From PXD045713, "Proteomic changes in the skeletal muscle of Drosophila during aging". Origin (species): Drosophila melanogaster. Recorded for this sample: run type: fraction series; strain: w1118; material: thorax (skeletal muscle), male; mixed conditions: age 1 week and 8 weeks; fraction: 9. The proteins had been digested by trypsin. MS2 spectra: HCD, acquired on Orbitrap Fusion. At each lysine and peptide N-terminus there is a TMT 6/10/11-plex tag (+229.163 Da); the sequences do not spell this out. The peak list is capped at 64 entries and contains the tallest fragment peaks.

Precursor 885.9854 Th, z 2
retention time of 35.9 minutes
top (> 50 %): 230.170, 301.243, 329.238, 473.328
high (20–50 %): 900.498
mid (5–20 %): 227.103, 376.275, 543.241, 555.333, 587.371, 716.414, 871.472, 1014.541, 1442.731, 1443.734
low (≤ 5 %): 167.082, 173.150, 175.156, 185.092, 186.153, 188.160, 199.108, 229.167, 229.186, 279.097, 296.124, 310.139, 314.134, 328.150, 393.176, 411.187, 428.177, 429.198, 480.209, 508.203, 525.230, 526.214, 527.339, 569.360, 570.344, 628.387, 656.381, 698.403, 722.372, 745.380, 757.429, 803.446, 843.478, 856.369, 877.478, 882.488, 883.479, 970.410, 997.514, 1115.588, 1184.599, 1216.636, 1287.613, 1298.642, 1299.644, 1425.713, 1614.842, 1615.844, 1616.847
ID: VPETTNPSENPK
Conf.: 0.99
PTMs: only the fixed ones | Elemental formula: C71[13C]8H129N17[15N]2O26 | Mass error: -0.2 ppm | Matched intensity: 91% | Protein's organism: Drosophila melanogaster | Neutral mass: 1769.956 Da
Ion assignments: internal PS-H2O (167.082) | internal PS (185.092) | internal PE-CO (199.108) | internal PE (227.103) | intact tag (230.170) | internal PSE-H2O (296.124) | a1 (301.243) | internal PET-H2O (310.139) | internal PSE (314.134) | internal PET (328.150) | b1 (329.238) | y1 (376.275) | internal NPSE (428.177) | internal PETT (429.198) | y2 (473.328) | internal PSENP (525.230) | a3 (527.339) | internal PETTN (543.241) | b3 (555.333) | y3-H2O (569.360) | y3-NH3 (570.344) | y3 (587.371) | a4 (628.387) | b4 (656.381) | y4-H2O (698.403) | y4 (716.414) | b5 (757.429) | y5 (803.446) | a6 (843.478) | b6 (871.472) | parent-NH3 2+ (877.478) | y6-H2O (882.488) | y6-NH3 (883.479) | y6 (900.498) | y7-NH3 (997.514) | y7 (1014.541) | y8 (1115.588) | b9 (1184.599) | y9 (1216.636) | b10 (1298.642) | b10 iso1 (1299.644) | y11-NH3 (1425.713) | y11 (1442.731) | y11 iso1 (1443.734)